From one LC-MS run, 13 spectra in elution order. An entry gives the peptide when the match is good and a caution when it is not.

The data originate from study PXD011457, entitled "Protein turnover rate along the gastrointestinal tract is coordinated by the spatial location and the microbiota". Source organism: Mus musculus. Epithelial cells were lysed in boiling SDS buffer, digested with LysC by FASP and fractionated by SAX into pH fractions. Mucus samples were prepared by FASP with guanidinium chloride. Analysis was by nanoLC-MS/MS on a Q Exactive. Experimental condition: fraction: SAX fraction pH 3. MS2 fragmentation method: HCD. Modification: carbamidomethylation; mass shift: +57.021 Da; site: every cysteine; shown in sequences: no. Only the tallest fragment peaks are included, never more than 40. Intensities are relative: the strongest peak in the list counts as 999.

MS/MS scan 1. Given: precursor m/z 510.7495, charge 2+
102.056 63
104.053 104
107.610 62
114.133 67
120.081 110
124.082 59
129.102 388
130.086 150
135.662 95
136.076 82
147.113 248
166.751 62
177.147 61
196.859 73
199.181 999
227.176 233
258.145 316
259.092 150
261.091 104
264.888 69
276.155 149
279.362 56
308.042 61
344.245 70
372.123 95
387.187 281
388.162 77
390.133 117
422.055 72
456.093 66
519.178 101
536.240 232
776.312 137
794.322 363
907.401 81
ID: LIEEMEEK
Confidence: 99%
Mods: none
Bonds covered: 5 of 7
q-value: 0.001
Precursor neutral mass: 1019.484 Da
Order not shown by the fragments: M5-E6
Assigned peaks: imm. E at 102.056, imm. M at 104.053, y(1)-H2O+ at 129.102, y(1)-NH3+ at 130.086, y(1)+ at 147.113, a(2)+ at 199.181, b(2)+ at 227.176, y(2)-H2O+ at 258.145, int EE at 259.092, int EM at 261.091, y(2)+ at 276.155, int EEM-H2O at 372.123, y(3)-H2O+ at 387.187, int EEM at 390.133, int EEME at 519.178, y(4)+ at 536.240, y(6)-H2O+ at 776.312, y(6)+ at 794.322, y(7)+ at 907.401

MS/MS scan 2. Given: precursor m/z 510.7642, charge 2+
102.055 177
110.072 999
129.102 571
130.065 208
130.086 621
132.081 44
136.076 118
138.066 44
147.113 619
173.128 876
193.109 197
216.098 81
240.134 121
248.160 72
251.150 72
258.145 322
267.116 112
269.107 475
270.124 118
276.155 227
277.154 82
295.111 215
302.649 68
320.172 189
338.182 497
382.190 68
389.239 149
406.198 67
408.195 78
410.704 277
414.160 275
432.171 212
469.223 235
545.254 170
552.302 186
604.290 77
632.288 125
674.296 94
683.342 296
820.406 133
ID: SLHMYLEK
Confidence: 99%
Mods: none
Bonds covered: 6 of 7
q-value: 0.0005
Precursor neutral mass: 1019.514 Da
Order not shown by the fragments: S1-L2
Assigned peaks: imm. E at 102.055, imm. H at 110.072, y(1)-H2O+ at 129.102, y(1)-NH3+ at 130.086, imm. Y at 136.076, y(1)+ at 147.113, a(2)+ at 173.128, int LH at 251.150, y(2)-H2O+ at 258.145, int MY-CO at 267.116, int HM at 269.107, y(2)+ at 276.155, int YL at 277.154, int MY at 295.111, b(3)-H2O+ at 320.172, b(3)+ at 338.182, int LHM at 382.190, y(3)+ at 389.239, int YLE at 406.198, int MYL at 408.195, y(6)++ at 410.704, int HMY at 432.171, b(4)+ at 469.223, int LHMY at 545.254, y(4)+ at 552.302, a(5)+ at 604.290, b(5)+ at 632.288, y(5)+ at 683.342, y(6)+ at 820.406

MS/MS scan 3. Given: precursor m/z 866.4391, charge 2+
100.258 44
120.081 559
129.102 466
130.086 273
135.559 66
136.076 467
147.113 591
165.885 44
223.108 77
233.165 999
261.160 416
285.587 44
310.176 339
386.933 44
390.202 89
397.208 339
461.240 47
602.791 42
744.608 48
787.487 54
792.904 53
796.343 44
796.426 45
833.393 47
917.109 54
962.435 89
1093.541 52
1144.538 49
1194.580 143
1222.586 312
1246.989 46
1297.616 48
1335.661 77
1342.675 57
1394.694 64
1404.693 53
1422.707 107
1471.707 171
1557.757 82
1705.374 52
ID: FIEAAQRYNELSYK
Confidence: 99%
Mods: none
Bonds covered: 9 of 13
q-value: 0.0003
Precursor neutral mass: 1730.864 Da
Order not shown by the fragments: A5-N9
Assigned peaks: imm. F at 120.081, y(1)-H2O+ at 129.102, y(1)-NH3+ at 130.086, imm. Y at 136.076, y(1)+ at 147.113, a(2)+ at 233.165, b(2)+ at 261.160, y(2)+ at 310.176, b(3)+ at 390.202, y(3)+ at 397.208, b(4)+ at 461.240, b(10)-H2O++ at 602.791, y(13)++ at 792.904, b(9)+ at 1093.541, b(10)+ at 1222.586, b(11)+ at 1335.661, y(11)+ at 1342.675, b(12)-H2O+ at 1404.693, b(12)+ at 1422.707, y(12)+ at 1471.707

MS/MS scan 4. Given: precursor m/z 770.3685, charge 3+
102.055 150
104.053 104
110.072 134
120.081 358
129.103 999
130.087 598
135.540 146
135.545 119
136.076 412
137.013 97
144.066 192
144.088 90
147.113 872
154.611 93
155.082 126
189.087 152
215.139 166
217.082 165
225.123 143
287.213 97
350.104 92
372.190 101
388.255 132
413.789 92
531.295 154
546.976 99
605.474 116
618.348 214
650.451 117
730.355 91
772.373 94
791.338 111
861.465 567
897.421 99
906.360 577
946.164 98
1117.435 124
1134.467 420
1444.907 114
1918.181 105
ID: DTMARSEDLDNSIDKTEAGIK
Confidence: 90%
Mods: none
Bonds covered: 9 of 20
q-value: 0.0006
Precursor neutral mass: 2308.084 Da
Order not shown by the fragments: D1-T2, M3-E7, L9-D10, S12-I13, D14-K15, T16-E17, A18-I20
Assigned peaks: imm. E at 102.055, imm. M at 104.053, y(1)-H2O+ at 129.103, y(1)-NH3+ at 130.087, y(1)+ at 147.113, a(2)+ at 189.087, b(2)+ at 217.082, y(4)+ at 388.255, y(10)++ at 531.295, y(6)+ at 618.348, b(7)+ at 791.338, y(8)+ at 861.465, b(8)+ at 906.360, b(10)-NH3+ at 1117.435, b(10)+ at 1134.467

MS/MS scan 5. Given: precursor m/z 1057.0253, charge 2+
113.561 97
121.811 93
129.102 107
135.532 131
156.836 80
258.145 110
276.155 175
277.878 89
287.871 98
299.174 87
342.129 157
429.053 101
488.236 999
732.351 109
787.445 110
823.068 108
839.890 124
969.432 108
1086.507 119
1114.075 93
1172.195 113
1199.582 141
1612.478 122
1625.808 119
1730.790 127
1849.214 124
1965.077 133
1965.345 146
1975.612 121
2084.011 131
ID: KAGTQELDDQIQANLPDEK
Confidence: 60%
Could also be: none of these (40%)
Precursor neutral mass: 2112.036 Da
Assigned peaks: y(1)-H2O+ at 129.102, y(2)-H2O+ at 258.145, y(2)+ at 276.155, int ANL at 299.174, int PDE at 342.129, y(4)+ at 488.236, b(10)+ at 1086.507, b(11)+ at 1199.582, b(15)+ at 1625.808

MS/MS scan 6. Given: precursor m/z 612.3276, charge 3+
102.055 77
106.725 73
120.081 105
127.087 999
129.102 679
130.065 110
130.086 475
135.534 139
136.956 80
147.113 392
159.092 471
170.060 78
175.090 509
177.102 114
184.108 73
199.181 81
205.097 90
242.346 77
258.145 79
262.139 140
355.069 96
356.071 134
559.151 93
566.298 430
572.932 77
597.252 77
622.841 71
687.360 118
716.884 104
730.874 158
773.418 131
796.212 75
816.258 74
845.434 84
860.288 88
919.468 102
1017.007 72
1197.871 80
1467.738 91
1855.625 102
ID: GFLLRDRGTDLESLDK
Confidence: 90%
Mods: none
Bonds covered: 7 of 15
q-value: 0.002
Precursor neutral mass: 1833.961 Da
Order not shown by the fragments: G1-F2, L3-D10
Assigned peaks: imm. E at 102.055, imm. F at 120.081, y(1)-H2O+ at 129.102, y(1)-NH3+ at 130.086, y(1)+ at 147.113, a(2)+ at 177.102, b(2)+ at 205.097, y(2)+ at 262.139, b(10)++ at 566.298, b(11)++ at 622.841, b(12)++ at 687.360, b(13)++ at 730.874

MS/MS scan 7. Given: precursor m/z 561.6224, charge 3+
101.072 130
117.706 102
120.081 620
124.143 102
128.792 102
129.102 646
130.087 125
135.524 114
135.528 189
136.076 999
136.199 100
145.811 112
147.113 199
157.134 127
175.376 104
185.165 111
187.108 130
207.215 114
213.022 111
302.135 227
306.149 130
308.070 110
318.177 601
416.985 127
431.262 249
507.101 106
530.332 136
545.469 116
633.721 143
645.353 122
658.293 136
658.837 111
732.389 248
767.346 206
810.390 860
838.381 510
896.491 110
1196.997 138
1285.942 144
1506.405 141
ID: YGRDFQAISDVIGNK
Confidence: 99%
Mods: none
Bonds covered: 8 of 14
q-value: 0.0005
Precursor neutral mass: 1681.845 Da
Order not shown by the fragments: Y1-Q6, G13-N14
Assigned peaks: imm. Q at 101.072, imm. F at 120.081, y(1)-H2O+ at 129.102, y(1)-NH3+ at 130.087, imm. Y at 136.076, y(1)+ at 147.113, int SDV at 302.135, y(3)+ at 318.177, y(4)+ at 431.262, y(5)+ at 530.332, y(6)+ at 645.353, y(7)+ at 732.389, b(6)+ at 767.346, a(7)+ at 810.390, b(7)+ at 838.381

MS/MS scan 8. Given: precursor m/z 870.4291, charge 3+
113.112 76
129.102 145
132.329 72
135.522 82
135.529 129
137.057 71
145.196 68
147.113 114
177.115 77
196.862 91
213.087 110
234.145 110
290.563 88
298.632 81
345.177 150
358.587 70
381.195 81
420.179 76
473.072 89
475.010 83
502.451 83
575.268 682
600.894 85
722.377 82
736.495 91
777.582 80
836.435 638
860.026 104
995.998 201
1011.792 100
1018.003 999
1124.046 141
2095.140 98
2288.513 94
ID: TNRNSPNYRLINIDFTDPDESK
Confidence: 90%
Mods: none
Bonds covered: 6 of 21
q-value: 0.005
Precursor neutral mass: 2608.265 Da
Order not shown by the fragments: T1-N12, I13-D14, F15-D17, P18-D19
Assigned peaks: y(1)-H2O+ at 129.102, y(1)+ at 147.113, int DP at 213.087, y(2)+ at 234.145, y(3)-H2O+ at 345.177, y(5)+ at 575.268, b(12)++ at 722.377, b(14)++ at 836.435, b(17)++ at 1018.003, b(19)++ at 1124.046

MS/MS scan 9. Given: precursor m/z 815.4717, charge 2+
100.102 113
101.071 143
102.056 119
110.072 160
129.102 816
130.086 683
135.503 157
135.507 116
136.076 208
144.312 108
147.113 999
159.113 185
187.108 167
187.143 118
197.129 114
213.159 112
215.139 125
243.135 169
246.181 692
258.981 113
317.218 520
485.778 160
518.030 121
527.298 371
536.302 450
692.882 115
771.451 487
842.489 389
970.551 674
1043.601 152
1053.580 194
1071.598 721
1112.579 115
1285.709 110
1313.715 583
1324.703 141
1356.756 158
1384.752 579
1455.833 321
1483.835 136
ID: VLARSLMAQTLEAVK
Confidence: 99%
Mods: none
Bonds covered: 8 of 14
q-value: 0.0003
Precursor neutral mass: 1628.929 Da
Order not shown by the fragments: V1-L2, A3-M7, L11-E12
Assigned peaks: imm. Q at 101.071, imm. E at 102.056, y(1)-H2O+ at 129.102, y(1)-NH3+ at 130.086, y(1)+ at 147.113, int TL-CO at 187.143, int TL-H2O at 197.129, b(2)+ at 213.159, int TL at 215.139, int LE at 243.135, y(2)+ at 246.181, y(3)+ at 317.218, b(9)++ at 485.778, b(10)-H2O++ at 527.298, b(10)++ at 536.302, b(13)++ at 692.882, b(7)+ at 771.451, b(8)+ at 842.489, b(9)+ at 970.551, a(10)+ at 1043.601, b(10)-H2O+ at 1053.580, b(10)+ at 1071.598, b(12)+ at 1313.715, a(13)+ at 1356.756, b(13)+ at 1384.752, a(14)+ at 1455.833, b(14)+ at 1483.835

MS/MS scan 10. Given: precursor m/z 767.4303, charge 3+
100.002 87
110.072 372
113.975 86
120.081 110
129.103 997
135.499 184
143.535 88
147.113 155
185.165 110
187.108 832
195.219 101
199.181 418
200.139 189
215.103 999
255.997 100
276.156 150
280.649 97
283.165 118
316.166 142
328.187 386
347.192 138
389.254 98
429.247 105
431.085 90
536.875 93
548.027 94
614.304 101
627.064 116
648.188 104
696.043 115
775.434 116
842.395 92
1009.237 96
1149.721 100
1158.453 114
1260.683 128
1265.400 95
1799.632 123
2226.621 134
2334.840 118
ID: DVIIVDSGKIEVEKPFAIAKE
Confidence: 90%
Mods: none
Bonds covered: 6 of 20
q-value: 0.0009
Precursor neutral mass: 2299.269 Da
Order not shown by the fragments: D1-V2, I4-I10, E11-K14, P15-I18, K20-E21
Assigned peaks: imm. F at 120.081, a(2)+ at 187.108, b(2)+ at 215.103, y(2)+ at 276.156, int PFA at 316.166, b(3)+ at 328.187, y(3)+ at 347.192, int PFAI at 429.247, y(7)+ at 775.434, y(11)+ at 1260.683

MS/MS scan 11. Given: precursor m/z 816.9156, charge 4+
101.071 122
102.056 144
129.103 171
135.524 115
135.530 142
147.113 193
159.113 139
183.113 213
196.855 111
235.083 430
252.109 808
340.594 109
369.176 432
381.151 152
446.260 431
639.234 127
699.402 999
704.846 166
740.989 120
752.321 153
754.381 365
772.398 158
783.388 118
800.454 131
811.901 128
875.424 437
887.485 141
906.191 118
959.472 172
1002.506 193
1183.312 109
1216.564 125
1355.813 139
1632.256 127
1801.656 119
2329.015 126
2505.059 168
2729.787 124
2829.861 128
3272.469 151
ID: NHEEEITALRSQVGGQVSVEVDSTPGVDLAK
Confidence: 90%
Mods: none
Bonds covered: 13 of 30
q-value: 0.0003
Precursor neutral mass: 3263.633 Da
Order not shown by the fragments: N1-H2, T7-Q12, G14-Q16, V17-V21, P25-V27, D28-A30
Assigned peaks: imm. Q at 101.071, imm. E at 102.056, y(1)-H2O+ at 129.103, y(1)+ at 147.113, b(2)-NH3+ at 235.083, b(2)+ at 252.109, int PGVD at 369.176, b(3)+ at 381.151, y(4)+ at 446.260, b(5)+ at 639.234, y(7)+ at 699.402, b(12)++ at 704.846, b(6)+ at 752.321, b(13)++ at 754.381, y(8)+ at 800.454, b(16)++ at 875.424, y(9)+ at 887.485, b(18)-H2O++ at 959.472, y(10)+ at 1002.506

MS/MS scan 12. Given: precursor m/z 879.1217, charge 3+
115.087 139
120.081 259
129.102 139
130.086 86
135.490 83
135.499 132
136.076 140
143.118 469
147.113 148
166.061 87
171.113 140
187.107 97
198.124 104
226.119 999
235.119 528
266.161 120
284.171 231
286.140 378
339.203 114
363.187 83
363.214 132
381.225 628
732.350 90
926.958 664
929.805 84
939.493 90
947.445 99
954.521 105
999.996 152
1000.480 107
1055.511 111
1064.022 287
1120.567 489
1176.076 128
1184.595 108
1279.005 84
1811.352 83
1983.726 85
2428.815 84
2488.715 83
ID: AVPQLQGYLRSQFSLTNGMYPHK
Confidence: 90%
Mods: none
Bonds covered: 10 of 22
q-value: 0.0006
Precursor neutral mass: 2634.343 Da
Order not shown by the fragments: A1-V2, G7-L15, T16-N17, G18-Y20
Assigned peaks: imm. F at 120.081, y(1)-H2O+ at 129.102, y(1)-NH3+ at 130.086, imm. Y at 136.076, a(2)+ at 143.118, y(1)+ at 147.113, b(2)+ at 171.113, int PQ-CO at 198.124, int PQ at 226.119, int PH at 235.119, y(2)-H2O+ at 266.161, y(2)+ at 284.171, int PQL at 339.203, y(3)-H2O+ at 363.214, y(3)+ at 381.225, y(6)+ at 732.350, y(8)+ at 947.445, y(17)++ at 999.996, y(18)-NH3++ at 1055.511, y(18)++ at 1064.022, y(19)++ at 1120.567, y(20)-NH3++ at 1176.076, y(20)++ at 1184.595

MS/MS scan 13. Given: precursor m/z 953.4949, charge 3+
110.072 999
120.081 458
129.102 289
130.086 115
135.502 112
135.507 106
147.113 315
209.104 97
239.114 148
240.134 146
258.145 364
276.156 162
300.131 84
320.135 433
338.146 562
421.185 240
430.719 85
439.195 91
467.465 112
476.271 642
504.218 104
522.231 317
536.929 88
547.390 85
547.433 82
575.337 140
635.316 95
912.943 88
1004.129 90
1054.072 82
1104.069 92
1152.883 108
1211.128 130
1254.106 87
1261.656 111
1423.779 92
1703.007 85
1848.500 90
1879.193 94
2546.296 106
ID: EAHTTISSNDRASLINNAFQLVSIEK
Confidence: 90%
Mods: none
Bonds covered: 7 of 25
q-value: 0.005
Precursor neutral mass: 2857.463 Da
Order not shown by the fragments: E1-H3, T5-N17, A18-L21, S23-I24
Assigned peaks: imm. H at 110.072, imm. F at 120.081, y(1)-H2O+ at 129.102, y(1)-NH3+ at 130.086, y(1)+ at 147.113, int AH at 209.104, int HT at 239.114, y(2)-H2O+ at 258.145, y(2)+ at 276.156, int NNA at 300.131, b(3)-H2O+ at 320.135, b(3)+ at 338.146, b(4)-H2O+ at 421.185, b(4)+ at 439.195, y(4)+ at 476.271, b(5)-H2O+ at 522.231, y(5)+ at 575.337, b(6)-H2O+ at 635.316, b(17)++ at 912.943